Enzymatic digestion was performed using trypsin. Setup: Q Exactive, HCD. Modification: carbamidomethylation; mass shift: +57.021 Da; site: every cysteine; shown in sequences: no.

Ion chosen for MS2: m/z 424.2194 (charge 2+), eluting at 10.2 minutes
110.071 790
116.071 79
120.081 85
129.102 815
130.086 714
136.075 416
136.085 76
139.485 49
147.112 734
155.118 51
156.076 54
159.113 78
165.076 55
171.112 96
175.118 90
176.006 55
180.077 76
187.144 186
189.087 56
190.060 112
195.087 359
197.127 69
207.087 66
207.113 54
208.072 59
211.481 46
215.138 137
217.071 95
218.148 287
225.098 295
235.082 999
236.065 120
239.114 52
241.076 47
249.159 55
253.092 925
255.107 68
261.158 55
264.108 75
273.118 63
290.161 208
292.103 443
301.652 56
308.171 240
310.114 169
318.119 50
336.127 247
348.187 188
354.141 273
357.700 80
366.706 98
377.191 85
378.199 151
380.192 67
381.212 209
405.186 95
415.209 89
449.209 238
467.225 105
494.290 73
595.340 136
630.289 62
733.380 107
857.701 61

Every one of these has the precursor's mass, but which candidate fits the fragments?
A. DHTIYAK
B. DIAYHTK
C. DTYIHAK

The answer is DHTIYAK, option A. Matched ions (b and y): 10 for A, 2 for B and 4 for C.

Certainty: 0.99
Explained peaks: 235.082: b2-H2O, 253.092: b2, 129.102: y1-H2O, 110.071: Imm-H, 147.112: y1, 130.086: y1-NH3, 136.075: Imm-Y, 225.098: a2, 218.148: y2, 354.141: b3, 336.127: b3-H2O, 449.209: b4-H2O, 381.212: y3, 187.144: internal TI-CO, 378.199: internal TIY, 215.138: internal TI, 595.340: y5, 467.225: b4, 366.706: y6++, 415.209: parent-H2O++, 357.700: y6-H2O++, 494.290: y4, 197.127: internal TI-H2O, 630.289: b5, 239.114: internal HT